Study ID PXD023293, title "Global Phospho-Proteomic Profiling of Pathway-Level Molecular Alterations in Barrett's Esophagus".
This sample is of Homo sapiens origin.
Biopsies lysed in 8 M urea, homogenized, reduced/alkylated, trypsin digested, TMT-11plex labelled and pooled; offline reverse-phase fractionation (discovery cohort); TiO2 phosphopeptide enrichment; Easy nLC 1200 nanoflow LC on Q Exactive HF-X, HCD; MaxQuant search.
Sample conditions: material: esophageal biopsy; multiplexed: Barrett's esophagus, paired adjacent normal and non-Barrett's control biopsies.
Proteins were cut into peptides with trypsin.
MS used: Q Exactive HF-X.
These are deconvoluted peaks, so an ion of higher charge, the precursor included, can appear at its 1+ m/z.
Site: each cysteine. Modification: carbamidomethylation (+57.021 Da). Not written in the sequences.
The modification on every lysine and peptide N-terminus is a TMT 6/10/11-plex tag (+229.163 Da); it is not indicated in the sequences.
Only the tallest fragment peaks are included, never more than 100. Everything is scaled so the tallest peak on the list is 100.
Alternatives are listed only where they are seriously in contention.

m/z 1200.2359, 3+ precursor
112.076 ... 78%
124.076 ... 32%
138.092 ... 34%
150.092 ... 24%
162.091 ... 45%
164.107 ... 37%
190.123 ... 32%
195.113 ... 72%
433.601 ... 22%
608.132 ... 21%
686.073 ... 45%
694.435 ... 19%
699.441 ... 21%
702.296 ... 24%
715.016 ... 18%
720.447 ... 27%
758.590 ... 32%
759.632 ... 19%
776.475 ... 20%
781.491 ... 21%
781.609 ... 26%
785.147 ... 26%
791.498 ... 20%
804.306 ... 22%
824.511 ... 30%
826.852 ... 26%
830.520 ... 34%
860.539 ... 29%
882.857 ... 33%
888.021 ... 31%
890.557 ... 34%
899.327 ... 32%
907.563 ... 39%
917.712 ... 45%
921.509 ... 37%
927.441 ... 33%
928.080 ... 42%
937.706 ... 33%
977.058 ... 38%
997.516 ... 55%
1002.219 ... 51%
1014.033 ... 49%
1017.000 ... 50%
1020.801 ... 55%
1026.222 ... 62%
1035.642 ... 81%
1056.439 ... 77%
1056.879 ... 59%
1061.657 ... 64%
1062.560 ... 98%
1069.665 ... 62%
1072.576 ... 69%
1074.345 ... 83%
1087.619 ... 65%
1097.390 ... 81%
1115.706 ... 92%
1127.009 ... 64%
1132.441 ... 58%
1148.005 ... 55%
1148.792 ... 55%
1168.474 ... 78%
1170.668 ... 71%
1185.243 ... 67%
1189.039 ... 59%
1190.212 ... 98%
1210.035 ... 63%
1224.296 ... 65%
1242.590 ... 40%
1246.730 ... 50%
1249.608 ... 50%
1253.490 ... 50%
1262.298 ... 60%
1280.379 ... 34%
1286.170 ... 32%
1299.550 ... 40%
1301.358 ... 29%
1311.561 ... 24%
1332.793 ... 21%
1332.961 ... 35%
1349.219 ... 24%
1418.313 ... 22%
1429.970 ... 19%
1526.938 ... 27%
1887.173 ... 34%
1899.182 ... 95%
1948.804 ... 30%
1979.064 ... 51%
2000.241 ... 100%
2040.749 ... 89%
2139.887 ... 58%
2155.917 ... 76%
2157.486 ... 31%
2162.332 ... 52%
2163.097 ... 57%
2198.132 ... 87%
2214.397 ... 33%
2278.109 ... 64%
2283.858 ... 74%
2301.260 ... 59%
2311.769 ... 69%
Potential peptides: no confident match
Measured neutral mass: 3597.686 Da